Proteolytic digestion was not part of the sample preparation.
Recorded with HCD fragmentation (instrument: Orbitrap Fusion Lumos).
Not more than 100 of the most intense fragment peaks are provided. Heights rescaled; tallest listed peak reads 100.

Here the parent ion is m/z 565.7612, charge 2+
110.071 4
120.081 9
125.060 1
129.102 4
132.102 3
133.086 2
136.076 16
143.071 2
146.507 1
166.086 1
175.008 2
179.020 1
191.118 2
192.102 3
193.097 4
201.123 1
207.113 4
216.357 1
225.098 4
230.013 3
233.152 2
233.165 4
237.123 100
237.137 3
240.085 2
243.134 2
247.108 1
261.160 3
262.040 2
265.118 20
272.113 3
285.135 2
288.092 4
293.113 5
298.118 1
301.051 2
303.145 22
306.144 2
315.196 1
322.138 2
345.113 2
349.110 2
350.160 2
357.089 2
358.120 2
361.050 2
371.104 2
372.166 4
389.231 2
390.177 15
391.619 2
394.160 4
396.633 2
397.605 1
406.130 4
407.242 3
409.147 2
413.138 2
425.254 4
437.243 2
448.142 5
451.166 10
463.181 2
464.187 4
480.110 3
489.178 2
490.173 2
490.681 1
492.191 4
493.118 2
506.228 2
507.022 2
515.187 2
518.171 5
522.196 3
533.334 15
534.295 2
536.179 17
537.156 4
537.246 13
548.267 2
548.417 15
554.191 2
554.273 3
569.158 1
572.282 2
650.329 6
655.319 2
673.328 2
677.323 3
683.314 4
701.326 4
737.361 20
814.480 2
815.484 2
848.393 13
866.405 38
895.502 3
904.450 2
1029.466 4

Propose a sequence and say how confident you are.
TYESIFSHF (99%)

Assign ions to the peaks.
110.071 Imm-H, 120.081 Imm-F, 136.076 Imm-Y, 166.086 y1, 201.123 int. SI, 225.098 int. SH, 233.165 int. IF-CO, 237.123 a2, 247.108 b2-H2O, 261.160 int. IF, 265.118 b2, 285.135 y2-H2O, 293.113 int. YE, 303.145 y2, 372.166 y3-H2O, 390.177 y3, 394.160 b3, 463.181 b4-H2O, 506.228 y8-H2O++, 537.246 y4, 650.329 y5, 737.361 y6, 848.393 y7-H2O, 866.405 y7, 1029.466 y8

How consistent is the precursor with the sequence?
Expected m/z 565.7613; deviation -0.2 ppm.

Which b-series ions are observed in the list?
b2 and b3.

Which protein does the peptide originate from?
Interleukin-10 receptor subunit alpha (IL10RA, Q13651), residues 156 to 164.

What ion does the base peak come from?
The peak at m/z 237.123 is a2: the first 2 residues (TY), charge 1+, minus CO.